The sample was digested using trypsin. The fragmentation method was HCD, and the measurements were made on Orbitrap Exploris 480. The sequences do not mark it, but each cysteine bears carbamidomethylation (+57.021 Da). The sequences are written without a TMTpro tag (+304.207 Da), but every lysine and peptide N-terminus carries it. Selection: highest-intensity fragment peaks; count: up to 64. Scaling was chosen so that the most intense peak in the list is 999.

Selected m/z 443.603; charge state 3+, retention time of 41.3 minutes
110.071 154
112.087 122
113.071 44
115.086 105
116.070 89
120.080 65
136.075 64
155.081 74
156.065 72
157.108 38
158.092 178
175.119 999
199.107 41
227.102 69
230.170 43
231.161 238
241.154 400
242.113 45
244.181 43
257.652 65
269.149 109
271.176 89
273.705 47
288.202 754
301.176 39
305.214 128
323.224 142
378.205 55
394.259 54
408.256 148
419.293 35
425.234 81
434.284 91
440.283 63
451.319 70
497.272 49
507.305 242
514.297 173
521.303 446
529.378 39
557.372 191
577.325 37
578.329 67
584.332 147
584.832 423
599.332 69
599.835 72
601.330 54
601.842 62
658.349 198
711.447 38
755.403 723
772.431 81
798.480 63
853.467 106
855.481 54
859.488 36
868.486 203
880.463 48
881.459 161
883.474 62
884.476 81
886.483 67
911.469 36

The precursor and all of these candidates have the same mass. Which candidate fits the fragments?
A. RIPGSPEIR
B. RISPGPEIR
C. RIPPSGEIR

Candidate A. b and y ions matched in the spectrum: 12 for A, 10 for B and 8 for C.

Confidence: near certain, 99%
Annotation:
175.12  y(1)+
288.20  y(2)+
755.40  y(7)+
521.30  b(7)++
231.16  b(1)++
868.49  y(8)+
658.35  y(6)+
557.37  b(2)-NH3+
158.09  y(1)-NH3+
514.30  y(4)+
408.26  b(5)++
305.21  intact tag
112.09  imm. R-NH3
271.18  y(2)-NH3+
155.08  int PG
227.10  int PE
257.65  y(4)++
798.48  b(5)-NH3+
378.21  y(7)++
601.33  y(5)+
497.27  y(4)-NH3+
242.11  int PGS
199.11  int PE-CO
157.11  y(1)-H2O+
711.45  b(4)-NH3+